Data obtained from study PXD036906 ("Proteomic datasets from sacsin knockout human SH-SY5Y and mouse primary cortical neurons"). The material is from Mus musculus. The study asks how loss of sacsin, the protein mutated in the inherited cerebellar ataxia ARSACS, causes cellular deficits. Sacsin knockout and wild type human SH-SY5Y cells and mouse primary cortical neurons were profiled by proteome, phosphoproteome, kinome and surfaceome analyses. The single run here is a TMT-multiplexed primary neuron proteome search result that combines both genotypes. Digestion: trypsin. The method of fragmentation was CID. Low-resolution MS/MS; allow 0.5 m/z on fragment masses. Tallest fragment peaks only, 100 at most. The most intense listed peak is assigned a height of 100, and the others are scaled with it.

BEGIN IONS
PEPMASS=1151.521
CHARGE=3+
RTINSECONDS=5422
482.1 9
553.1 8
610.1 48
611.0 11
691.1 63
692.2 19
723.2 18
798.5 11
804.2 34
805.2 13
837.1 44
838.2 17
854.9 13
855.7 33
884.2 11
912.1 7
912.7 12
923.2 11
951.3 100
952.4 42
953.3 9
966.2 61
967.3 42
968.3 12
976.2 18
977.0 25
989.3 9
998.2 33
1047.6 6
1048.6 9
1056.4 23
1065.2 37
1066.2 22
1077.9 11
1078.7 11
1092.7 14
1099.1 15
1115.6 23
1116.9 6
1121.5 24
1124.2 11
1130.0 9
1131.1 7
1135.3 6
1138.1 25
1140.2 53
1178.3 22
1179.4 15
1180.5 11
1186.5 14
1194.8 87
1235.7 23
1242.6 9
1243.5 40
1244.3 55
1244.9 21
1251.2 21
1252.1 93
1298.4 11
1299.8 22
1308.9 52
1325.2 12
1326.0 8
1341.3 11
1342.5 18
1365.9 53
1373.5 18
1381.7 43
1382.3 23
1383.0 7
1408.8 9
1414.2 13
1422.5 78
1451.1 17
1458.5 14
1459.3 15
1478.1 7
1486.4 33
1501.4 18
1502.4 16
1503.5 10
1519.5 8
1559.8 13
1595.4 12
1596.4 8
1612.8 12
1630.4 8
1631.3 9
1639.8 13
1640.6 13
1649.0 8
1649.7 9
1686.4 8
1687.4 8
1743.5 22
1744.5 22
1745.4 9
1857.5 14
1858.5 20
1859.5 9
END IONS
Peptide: (+229.16)-SVC(+57.02)DLFPSYC(+57.02)HNGGQC(+57.02)YLVENIGAFC(+57.02)R (0.99)
Calculated mass: 3451.5409 Da
Explained intensity: 64%
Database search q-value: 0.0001
Observed mass: 3451.541 Da
Order not shown by the fragments: S1-V2, C3-D4, P7-S8, F25-C26
Fragment ions: 951.3 b6 | 1194.8 b18++ | 1422.5 b22++ | 691.1 b4 | 966.2 y8 | 1244.3 b19++ | 1365.9 b21++ | 1308.9 b20++ | 610.1 y5 | 837.1 y7 | 1381.7 y23++ | 967.3 y8 iso1 | 952.4 b6 iso1 | 1065.2 y9 | 804.2 b5 | 1486.4 b24++ | 855.7 b12++ | 998.2 y17++ | 1138.1 b17++ | 1056.4 b16++ | 1066.2 y9 iso1 | 1743.5 y15 | 1178.3 y10 | 1744.5 y15 iso1 | 1251.2 y21++ | 692.2 b4 iso1 | 976.2 b15++ | 1501.4 y12 | 723.2 y6 | 838.2 y7 iso1 | 1502.4 y12 iso1 | 1179.4 y10 iso1 | 1459.3 b10 iso1 | 1458.5 b10 | 1639.8 b26++ | 805.2 b5 iso1 | 1325.2 y22++ | 1595.4 b11 | 912.7 b14++ | 1298.4 b9 | 1341.3 y11 | 923.2 a6 | 611.0 y5 iso1 | 1077.9 y18++ | 482.1 y3 | 1519.5 y25++ | 1596.4 b11 iso1 | 553.1 y4 | 1630.4 b26-H2O++ | 1135.3 b8